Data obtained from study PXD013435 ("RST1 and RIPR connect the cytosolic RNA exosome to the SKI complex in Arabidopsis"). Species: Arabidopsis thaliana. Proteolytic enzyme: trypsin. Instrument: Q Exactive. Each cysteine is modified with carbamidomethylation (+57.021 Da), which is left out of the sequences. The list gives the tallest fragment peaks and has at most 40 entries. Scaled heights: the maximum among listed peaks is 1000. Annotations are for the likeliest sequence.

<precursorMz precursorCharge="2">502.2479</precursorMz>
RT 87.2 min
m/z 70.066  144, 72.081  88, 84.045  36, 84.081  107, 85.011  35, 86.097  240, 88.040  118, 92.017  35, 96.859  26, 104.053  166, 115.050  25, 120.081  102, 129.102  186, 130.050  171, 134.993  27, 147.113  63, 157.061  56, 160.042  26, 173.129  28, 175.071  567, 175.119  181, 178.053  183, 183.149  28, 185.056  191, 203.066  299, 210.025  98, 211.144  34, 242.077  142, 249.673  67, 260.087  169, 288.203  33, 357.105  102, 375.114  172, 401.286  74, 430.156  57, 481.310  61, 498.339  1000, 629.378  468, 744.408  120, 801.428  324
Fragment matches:
70.066	immonium P
86.097	immonium L/I
88.040	a1
104.053	immonium M
175.071	a2
175.119	y1
183.149	PL-CO internal
185.056	b2-H2O
203.066	b2
211.144	PL internal
242.077	b3-H2O
249.673	y4^2+
260.087	b3
288.203	y2
357.105	b4-H2O
375.114	b4
401.286	y3
481.310	y4-NH3
498.339	y4
629.378	y5
744.408	y6
801.428	y7
Match: DSGDMPLLR
Match confidence: 99%
Theoretical neutral mass: 1002.4804 Da | Backbone bonds with an ion: 7 of 8 | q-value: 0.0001 | Measured neutral mass: 1002.481 Da | Order taken from the database: D1-S2